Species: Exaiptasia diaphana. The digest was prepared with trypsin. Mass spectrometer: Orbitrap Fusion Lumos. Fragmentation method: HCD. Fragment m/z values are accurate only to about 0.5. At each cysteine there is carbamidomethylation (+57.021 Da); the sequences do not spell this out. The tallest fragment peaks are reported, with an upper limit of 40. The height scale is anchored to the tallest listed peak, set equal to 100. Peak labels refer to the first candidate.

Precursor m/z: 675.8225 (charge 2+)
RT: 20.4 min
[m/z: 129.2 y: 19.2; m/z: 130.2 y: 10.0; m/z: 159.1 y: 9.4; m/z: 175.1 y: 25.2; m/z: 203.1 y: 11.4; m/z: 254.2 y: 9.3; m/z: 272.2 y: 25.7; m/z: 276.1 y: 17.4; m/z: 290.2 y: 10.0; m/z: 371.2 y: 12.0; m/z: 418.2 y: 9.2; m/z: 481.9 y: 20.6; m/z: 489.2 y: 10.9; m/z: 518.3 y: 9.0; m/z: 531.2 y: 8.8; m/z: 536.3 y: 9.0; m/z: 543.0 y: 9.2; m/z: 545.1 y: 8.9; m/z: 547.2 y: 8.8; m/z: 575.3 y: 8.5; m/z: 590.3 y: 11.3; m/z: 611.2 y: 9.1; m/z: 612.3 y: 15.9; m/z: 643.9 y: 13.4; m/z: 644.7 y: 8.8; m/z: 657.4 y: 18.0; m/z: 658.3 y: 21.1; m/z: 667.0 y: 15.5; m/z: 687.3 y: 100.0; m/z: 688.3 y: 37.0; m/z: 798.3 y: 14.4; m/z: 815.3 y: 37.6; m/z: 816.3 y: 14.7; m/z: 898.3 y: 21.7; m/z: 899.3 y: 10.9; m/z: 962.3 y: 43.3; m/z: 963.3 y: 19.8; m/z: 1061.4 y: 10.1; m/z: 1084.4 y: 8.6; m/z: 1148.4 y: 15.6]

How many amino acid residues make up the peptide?
Length: 12 residues.

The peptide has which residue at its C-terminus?
That is arginine (R).

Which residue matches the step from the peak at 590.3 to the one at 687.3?
A difference of 97.0 is observed; it matches proline (P), residue mass 97.1.

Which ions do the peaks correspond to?
418.2  y3 +QDR
489.2  y4 +A
590.3  y5 +T
687.3  y6 +P
815.3  y7 +Q
962.3  y8 +M[+15.9949]
481.9  y8 2+
531.2  y9 2+ +V
1148.4  y10 +S
203.1  b2 +TT
536.3  b5 +SVM[+15.9949]
798.3  y7-NH3
371.2  b4-H2O
518.3  b5-H2O
175.1  y1 or a2
272.2  b3-H2O or y2-H2O
290.2  y2 or b3
1061.4  y9 or b10
667.0  prec-H2O 2+
688.3  y6 iso1
816.3  y7 iso1
963.3  y8 iso1

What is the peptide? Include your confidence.
TTSVM[+15.9949]QPTAQDR, very strong, 99%

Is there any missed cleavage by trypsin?
It has none.

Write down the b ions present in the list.
b2 and b5.

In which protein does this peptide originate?
SGTA homodimerisation domain-containing protein (A0A913X5A6), residues 75 to 86.

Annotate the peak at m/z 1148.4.
The annotation at m/z 1148.4 is y10, which stands for the last 10 residues (SVMQPTAQDR), charge 1+.